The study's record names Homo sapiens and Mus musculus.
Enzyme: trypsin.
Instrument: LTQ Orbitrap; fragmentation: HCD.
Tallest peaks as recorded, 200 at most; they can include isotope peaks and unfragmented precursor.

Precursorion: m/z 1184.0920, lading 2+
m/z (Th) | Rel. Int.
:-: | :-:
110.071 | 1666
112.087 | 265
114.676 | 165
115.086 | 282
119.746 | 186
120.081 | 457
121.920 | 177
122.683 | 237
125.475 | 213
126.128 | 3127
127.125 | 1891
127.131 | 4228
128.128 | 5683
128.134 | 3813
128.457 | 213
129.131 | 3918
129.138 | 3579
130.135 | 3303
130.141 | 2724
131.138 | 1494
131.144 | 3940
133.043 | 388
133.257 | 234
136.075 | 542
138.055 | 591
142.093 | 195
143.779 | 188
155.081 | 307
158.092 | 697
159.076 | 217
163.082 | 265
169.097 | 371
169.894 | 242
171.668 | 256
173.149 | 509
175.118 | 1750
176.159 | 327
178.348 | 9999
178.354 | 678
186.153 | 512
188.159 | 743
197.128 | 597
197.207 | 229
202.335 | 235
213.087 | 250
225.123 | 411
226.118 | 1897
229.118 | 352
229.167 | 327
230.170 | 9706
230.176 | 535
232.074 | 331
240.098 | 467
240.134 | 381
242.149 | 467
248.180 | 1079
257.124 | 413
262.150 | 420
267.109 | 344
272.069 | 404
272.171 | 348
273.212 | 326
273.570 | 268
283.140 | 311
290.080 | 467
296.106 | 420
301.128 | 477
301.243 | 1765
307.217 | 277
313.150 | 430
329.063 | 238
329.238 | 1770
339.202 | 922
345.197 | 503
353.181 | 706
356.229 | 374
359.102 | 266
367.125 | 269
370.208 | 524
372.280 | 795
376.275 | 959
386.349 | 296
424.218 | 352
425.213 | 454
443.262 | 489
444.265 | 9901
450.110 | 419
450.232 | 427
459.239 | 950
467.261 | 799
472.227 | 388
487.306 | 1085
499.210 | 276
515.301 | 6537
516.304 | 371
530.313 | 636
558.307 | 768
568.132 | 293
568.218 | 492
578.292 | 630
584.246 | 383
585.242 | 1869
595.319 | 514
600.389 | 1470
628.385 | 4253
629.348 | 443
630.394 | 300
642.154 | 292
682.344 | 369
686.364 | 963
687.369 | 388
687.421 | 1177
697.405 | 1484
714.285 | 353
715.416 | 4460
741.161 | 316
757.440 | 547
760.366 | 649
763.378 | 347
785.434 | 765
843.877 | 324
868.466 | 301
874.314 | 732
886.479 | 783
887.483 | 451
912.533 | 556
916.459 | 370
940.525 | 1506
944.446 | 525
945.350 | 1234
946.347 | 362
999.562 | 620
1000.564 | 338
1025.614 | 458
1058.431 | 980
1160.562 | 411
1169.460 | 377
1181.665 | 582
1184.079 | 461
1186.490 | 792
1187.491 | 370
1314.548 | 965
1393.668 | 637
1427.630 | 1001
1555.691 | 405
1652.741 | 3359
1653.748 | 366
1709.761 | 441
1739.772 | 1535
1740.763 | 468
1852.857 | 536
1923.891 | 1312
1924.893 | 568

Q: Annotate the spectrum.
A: y1 = 175.118 | y2 = 262.150 | y3 = 425.213 | y4 = 585.242 | y5 = 714.285 | y6 = 874.314 | y7 = 945.350 | y8 = 1058.431 | y9 = 1186.490 | y10 = 1314.548 | y11 = 1427.630 | y12 = 1555.691 | y13 = 1652.741 | y14 = 1739.772 | y15 = 1852.857 | y16 = 1923.891 | b1 = 329.238 | b2 = 444.265 | b3 = 515.301 | b4 = 628.385 | b5 = 715.416 | b7 = 940.525 | b9 = 1181.665 | y1-NH3 = 158.092 | y4-NH3 = 568.218 | y9-NH3 = 1169.460 | b5-H2O = 697.405 | a1 = 301.243 | a3 = 487.306 | a4 = 600.389 | a5 = 687.421 | a7 = 912.533 | prec(2+) = 1184.079 | int PQ = 226.118 | int AC[+57.0215] = 232.074 | int QL = 242.149 | int QQ = 257.124 | int C[+57.0215]E-H2O = 272.069 | int C[+57.0215]E = 290.080 | int SPQ = 313.150 | int PQL = 339.202 | int QLQ = 370.208 | int C[+57.0215]EC[+57.0215] = 450.110 | int PQLQ = 467.261 | int PQLQQ = 595.319 | imm R-NH3 = 112.087 | imm C(cam) = 133.043 | imm Y = 136.075 | intact tag = 230.170 | reporter ion = 126.128 | reporter ion = 127.125 | reporter ion = 127.131 | reporter ion = 128.128 | reporter ion = 128.134 | reporter ion = 129.131 | reporter ion = 129.138 | reporter ion = 130.135 | reporter ion = 130.141 | reporter ion = 131.138 | reporter ion = 131.144 | b3 13C = 516.304 | y7 13C = 946.347 | y9 13C = 1187.491 | y13 13C = 1653.748 | y14 13C = 1740.763 | y16 13C = 1924.893

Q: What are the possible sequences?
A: [+229.1629]-VDALSPQLQQLAC[+57.0215]EC[+57.0215]YSR (good)

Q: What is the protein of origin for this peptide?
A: Proline-, glutamic acid- and leucine-rich protein 1 (PELP1, Q8IZL8, Homo sapiens), residues 225 to 242.

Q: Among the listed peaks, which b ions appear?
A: b1, b2, b3, b4, b5, b7 and b9.